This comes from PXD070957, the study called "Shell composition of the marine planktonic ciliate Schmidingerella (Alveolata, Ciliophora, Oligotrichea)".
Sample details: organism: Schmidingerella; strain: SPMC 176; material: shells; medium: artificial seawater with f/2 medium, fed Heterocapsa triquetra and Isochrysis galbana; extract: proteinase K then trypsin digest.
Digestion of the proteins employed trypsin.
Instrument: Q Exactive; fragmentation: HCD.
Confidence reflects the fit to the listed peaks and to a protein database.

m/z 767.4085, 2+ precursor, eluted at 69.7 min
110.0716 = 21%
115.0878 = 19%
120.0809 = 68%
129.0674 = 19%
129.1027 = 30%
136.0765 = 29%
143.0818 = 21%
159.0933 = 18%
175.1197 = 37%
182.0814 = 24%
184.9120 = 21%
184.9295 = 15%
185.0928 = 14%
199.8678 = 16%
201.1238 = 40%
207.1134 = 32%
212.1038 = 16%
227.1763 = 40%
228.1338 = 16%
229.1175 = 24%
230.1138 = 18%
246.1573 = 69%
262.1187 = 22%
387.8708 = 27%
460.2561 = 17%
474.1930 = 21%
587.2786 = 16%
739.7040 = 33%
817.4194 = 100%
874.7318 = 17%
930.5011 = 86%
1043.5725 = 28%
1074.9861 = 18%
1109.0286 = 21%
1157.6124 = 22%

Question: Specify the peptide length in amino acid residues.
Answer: The peptide is 14 residues long.

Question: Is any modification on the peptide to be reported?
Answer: No reportable modification.

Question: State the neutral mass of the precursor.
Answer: Multiplying (m/z − 1.00728) by 2 gives a neutral mass of 1532.802 Da.

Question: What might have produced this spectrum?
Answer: AASFNIITQQVDAR, probability 99%

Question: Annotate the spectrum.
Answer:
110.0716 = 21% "unknown"
115.0878 = 19% "a2"
120.0809 = 68% "imm. F"
129.0674 = 19% "unknown"
129.1027 = 30% "unknown"
136.0765 = 29% "unknown"
143.0818 = 21% "b2"
159.0933 = 18% "unknown"
175.1197 = 37% "y1"
182.0814 = 24% "unknown"
184.9120 = 21% "unknown"
184.9295 = 15% "unknown"
185.0928 = 14% "unknown"
199.8678 = 16% "unknown"
201.1238 = 40% "unknown"
207.1134 = 32% "unknown"
212.1038 = 16% "b3-18"
227.1763 = 40% "internal II"
228.1338 = 16% "internal NI"
229.1175 = 24% "unknown"
230.1138 = 18% "b3"
246.1573 = 69% "y2"
262.1187 = 22% "internal FN"
387.8708 = 27% "unknown"
460.2561 = 17% "y4"
474.1930 = 21% "b5-17"
587.2786 = 16% "b6-17"
739.7040 = 33% "unknown"
817.4194 = 100% "y7"
874.7318 = 17% "unknown"
930.5011 = 86% "y8"
1043.5725 = 28% "y9"
1074.9861 = 18% "unknown"
1109.0286 = 21% "unknown"
1157.6124 = 22% "unknown"